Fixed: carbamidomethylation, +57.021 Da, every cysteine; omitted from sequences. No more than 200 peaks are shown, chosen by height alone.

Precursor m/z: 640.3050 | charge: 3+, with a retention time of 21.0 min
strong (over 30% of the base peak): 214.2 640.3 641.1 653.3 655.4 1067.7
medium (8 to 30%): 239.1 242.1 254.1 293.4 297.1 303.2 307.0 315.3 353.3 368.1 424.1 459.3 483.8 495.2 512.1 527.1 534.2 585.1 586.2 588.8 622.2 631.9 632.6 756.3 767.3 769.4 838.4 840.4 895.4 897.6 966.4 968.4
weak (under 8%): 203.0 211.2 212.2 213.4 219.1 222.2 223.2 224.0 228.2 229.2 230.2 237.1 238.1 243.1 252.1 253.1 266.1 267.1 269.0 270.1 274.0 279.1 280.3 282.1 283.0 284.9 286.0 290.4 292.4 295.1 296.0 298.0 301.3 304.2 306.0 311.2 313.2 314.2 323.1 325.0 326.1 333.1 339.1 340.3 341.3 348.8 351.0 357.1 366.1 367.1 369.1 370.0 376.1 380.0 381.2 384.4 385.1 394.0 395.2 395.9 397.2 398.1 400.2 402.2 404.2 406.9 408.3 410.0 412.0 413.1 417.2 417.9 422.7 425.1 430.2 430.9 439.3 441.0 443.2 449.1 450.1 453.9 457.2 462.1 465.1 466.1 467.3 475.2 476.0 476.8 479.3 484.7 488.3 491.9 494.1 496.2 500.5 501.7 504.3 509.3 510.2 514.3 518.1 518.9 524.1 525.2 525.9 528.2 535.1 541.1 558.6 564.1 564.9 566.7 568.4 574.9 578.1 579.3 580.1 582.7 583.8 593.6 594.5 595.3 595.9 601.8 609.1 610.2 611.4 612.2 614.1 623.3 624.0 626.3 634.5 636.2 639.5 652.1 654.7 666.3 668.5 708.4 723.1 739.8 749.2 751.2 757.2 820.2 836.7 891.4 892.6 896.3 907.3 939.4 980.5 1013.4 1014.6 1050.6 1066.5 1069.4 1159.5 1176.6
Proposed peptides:
1) THHVHMYEQGNPAIER	90%
Elemental formula: C82H123N27O25S | Calculated monoisotopic mass: 1917.8904 Da | Share of listed intensity explained: 7% | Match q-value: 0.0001 | Protein: UPF0157 protein YqkA (yqkA, P54564) | Protein positions: 248-263 | Measured neutral mass: 1917.893 Da | Order not fixed by the main ion series: T1-H2, E8-Q9, G10-N11, P12-A13, I14-R16
Annotation: 239.1 b2, 376.1 b3, 417.2 y3, 475.2 b4, 585.1 y5, 586.2 y5 isotope, 588.8 y10++, 612.2 b5, 654.7 y11++, 756.3 y7, 757.2 y7 isotope, 1013.4 y9, 1176.6 y10

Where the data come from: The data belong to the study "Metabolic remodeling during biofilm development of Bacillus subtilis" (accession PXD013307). Sample organism: Bacillus subtilis subsp. subtilis NCIB 3610 = ATCC 6051 = DSM 10. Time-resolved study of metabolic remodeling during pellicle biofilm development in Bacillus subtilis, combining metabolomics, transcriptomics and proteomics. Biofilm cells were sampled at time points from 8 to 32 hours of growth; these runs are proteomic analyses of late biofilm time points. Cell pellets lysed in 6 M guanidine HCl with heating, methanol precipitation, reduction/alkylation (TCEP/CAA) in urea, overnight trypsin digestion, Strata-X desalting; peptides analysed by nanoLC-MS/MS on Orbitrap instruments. Sample details: strain: NCIB 3610; material: pellicle biofilm cells; time: 28 h. The sample was digested using trypsin. Precursor fragmentation: HCD. The fragment scans are low resolution (about ±0.5 m/z).